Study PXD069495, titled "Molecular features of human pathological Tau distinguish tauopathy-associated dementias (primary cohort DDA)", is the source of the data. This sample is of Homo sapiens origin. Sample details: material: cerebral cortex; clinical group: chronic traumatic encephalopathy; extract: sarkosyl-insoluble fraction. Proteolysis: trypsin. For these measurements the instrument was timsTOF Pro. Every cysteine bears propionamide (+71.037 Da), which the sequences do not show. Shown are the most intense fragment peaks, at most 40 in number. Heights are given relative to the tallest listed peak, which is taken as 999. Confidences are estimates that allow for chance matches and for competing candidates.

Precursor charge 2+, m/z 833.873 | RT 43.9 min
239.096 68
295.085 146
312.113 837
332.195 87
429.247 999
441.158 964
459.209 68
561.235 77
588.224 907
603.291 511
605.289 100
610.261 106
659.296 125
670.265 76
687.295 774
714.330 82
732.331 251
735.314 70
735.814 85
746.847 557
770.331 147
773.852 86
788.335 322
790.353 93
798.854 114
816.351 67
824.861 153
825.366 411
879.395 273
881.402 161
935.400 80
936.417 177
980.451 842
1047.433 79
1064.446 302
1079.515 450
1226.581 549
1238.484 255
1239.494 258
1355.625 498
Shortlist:
1. CHEFVTFECPGAGK (prob. 99%)
PTMs: only the fixed ones; Explained intensity: 88%; Bonds covered: 10 of 13; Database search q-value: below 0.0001; Protein's organism: Homo sapiens; Neutral mass: 1665.731 Da; Residues whose order the peaks leave open: G11-K14
Ions assigned:
b2 312.113
y4 332.195
y5 429.247
b3 441.158
b7-H2O(2+) 459.209
b4 588.224
y6 603.291
y11-NH3(2+) 605.289
a5 659.296
b5 687.295
y7-H2O 714.330
y7 732.331
y13(2+) 746.847
b6-H2O 770.331
b6 788.335
parent-H2O(2+) 824.861
parent-NH3(2+) 825.366
y8 879.395
b7 935.400
y9 980.451
b8 1064.446
y10 1079.515
y11 1226.581
b9 1238.484
b9 M+1 1239.494
y12 1355.625